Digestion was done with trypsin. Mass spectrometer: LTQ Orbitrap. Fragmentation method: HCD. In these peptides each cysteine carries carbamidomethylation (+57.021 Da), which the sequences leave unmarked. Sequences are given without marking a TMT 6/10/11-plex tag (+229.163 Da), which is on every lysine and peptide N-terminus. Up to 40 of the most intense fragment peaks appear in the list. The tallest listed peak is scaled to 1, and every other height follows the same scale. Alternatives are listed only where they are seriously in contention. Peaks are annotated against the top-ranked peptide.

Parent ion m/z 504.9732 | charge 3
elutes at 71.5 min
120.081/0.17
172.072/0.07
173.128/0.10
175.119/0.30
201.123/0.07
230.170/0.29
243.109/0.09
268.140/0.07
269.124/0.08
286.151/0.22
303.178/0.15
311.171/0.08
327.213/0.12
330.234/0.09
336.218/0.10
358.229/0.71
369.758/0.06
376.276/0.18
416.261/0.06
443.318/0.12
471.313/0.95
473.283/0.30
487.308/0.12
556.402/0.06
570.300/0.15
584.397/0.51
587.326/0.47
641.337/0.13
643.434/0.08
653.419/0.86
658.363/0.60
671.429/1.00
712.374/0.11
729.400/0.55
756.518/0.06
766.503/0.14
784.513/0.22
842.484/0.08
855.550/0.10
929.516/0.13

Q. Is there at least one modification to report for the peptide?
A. No, none to report.

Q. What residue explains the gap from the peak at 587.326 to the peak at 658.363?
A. gap=71.037; residue=alanine (A); residue mass=71.037

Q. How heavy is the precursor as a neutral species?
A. 1511.898 Da [(m/z − 1.00728) × 3].

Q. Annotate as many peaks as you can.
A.
671.43: b(4)
471.31: b(2)
653.42: b(4)-H2O
358.23: b(1)
658.36: y(6)
729.40: y(7)
584.40: b(3)
587.33: y(5)
175.12: y(1)
473.28: y(4)
230.17: tag ion
286.15: y(2)-NH3
784.51: b(5)
303.18: y(2)
570.30: y(5)-NH3
766.50: b(5)-H2O
641.34: y(6)-NH3
929.52: y(9)
443.32: a(2)
712.37: y(7)-NH3
173.13: internal-LS-CO
855.55: b(6)
330.23: a(1)
243.11: internal-ANG
643.43: a(4)
842.48: y(8)
172.07: internal-NG
201.12: internal-LS
416.26: y(3)
556.40: a(3)
756.52: a(5)

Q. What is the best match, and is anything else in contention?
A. QLLSLAANGIQR
Match confidence: confident

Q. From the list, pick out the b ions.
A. b1, b2, b3, b4, b5 and b6.